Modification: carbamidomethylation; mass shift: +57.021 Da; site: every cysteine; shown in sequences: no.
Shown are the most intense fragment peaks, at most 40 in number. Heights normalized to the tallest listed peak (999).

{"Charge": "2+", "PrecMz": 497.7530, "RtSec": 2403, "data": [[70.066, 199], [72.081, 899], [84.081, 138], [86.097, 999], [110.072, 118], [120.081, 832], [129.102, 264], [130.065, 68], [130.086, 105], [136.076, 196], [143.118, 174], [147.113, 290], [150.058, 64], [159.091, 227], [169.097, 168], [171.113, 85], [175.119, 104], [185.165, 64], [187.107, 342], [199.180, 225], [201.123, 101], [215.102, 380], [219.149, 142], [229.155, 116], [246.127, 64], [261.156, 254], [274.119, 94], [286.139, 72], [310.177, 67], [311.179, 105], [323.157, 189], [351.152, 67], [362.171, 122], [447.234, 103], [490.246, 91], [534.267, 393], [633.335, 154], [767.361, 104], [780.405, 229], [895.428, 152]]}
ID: VDFVSWNK, 99%
Chemical formula: C47H67N11O13 | Precursor error: -0.5 ppm | Intensity explained: 58% | Bond coverage: 7 of 7 | Protein match: C-type lectin domain-containing protein (PSYICH_LOCUS13217, A0A9P0D2A9) | Protein positions: 247-254 | Taxon: Psylliodes chrysocephalus | Measured neutral mass: 993.491 Da | Cleavage: one end was not made by the enzyme
Ion assignments:
* 147.113 = y1
* 261.156 = y2
* 447.234 = y3
* 534.267 = y4
* 633.335 = y5
* 780.405 = y6
* 895.428 = y7
* 215.102 = b2
* 362.171 = b3
* 129.102 = y1-H2O
* 130.086 = y1-NH3
* 187.107 = a2
* 274.119 = internal-SW
* 72.081 = imm V
* 84.081 = imm K-NH3
* 120.081 = imm F
* 159.091 = imm W

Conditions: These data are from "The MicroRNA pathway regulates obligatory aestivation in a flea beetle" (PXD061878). Sampled organism(s): Psylliodes chrysocephalus. Sample details: material: whole body, adult females (pool of 4). The digest was prepared with trypsin. Spectra were acquired by HCD fragmentation; the instrument was Q Exactive.